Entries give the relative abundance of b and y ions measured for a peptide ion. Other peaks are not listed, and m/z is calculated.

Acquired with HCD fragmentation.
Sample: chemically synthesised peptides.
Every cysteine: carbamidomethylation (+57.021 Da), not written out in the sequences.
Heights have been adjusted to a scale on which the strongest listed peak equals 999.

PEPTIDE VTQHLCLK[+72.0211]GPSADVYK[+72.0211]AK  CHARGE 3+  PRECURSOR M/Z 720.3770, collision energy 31
147.113	697	y1
201.123	409	b2
218.150	655	y2
291.168	124	y4++
329.182	42	b3
418.266	473	y3
466.241	718	b4
477.251	495	y8++
525.777	673	y9++
554.288	116	y10++
579.325	710	b5
581.329	999	y4
603.819	47	b10++
654.346	287	y11++
680.398	545	y5
682.853	287	b12++
740.367	573	b13++
790.903	99	y13++
795.425	877	y6
852.440	877	b7
866.462	473	y7
953.494	785	y8
980.004	80	y16++
1050.547	668	y9
1107.568	664	y10
1109.577	684	b9
1307.684	66	y11
1364.699	66	b12

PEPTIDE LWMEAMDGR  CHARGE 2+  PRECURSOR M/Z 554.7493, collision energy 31
175.119	352	y1
232.140	475	y2
275.126	16	y5++
300.171	900	b2
347.167	119	y3
405.168	49	y7++
478.208	67	y4
498.207	17	y8++
549.245	214	y5
631.291	14	b5
678.288	367	y6
809.328	999	y7
995.407	72	y8

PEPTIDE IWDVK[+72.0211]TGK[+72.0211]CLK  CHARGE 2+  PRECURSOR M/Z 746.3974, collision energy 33
147.113	414	y1
260.197	153	y2
300.171	647	b2
415.198	999	b3
514.266	82	b4
677.365	343	y5
714.382	257	b5

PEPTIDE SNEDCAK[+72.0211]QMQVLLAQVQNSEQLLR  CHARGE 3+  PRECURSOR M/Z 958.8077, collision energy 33
175.119	807	y1
202.082	263	b2
288.203	274	y2
331.125	130	b3
401.287	149	y3
446.152	104	b4
529.346	211	y4
658.388	179	y5
745.420	279	y6
859.463	700	y7
987.522	999	y8
1086.590	696	y9
1214.649	603	y10
1285.686	728	y11
1398.770	289	y12